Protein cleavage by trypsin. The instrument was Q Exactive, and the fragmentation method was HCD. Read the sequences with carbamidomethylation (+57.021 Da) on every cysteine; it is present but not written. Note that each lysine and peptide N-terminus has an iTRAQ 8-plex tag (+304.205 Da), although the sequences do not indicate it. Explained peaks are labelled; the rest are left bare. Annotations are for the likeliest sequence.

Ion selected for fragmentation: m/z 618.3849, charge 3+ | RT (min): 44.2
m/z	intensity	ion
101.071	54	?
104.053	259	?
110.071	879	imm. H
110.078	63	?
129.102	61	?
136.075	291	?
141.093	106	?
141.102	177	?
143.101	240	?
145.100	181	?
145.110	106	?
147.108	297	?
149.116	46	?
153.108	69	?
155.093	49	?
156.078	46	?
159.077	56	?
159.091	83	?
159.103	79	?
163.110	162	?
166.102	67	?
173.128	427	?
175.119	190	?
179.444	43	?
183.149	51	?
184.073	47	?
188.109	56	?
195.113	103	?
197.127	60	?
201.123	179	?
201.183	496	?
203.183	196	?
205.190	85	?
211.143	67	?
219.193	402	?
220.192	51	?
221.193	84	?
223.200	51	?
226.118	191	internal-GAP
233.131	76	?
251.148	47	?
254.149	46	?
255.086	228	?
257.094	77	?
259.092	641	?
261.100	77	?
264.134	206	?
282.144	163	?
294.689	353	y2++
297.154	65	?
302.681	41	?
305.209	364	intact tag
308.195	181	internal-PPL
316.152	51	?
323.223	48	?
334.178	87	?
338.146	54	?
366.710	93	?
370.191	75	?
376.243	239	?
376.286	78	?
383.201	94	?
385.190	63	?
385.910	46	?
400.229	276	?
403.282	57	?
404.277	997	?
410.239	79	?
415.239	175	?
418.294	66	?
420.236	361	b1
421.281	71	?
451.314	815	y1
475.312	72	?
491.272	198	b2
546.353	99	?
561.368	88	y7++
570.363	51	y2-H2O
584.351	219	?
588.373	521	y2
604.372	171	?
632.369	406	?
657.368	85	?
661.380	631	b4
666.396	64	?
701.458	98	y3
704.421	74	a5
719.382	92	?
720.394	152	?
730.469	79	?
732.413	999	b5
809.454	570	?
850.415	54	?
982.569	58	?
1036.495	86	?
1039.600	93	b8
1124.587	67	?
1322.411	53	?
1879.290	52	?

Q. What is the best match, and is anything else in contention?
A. DALGAPPLLLHK (confidence 99%)

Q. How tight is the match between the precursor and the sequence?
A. Calculated m/z 618.3871 implies an error of -3.6 ppm.

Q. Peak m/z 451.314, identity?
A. You are looking at y1 at m/z 451.314, which corresponds to the last residue (K), charge 1+.

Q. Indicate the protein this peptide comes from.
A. ANK_REP_REGION domain-containing protein (PCOR1329_LOCUS58868, A0ABN9VKE6, Prorocentrum cordatum), residues 154 to 165.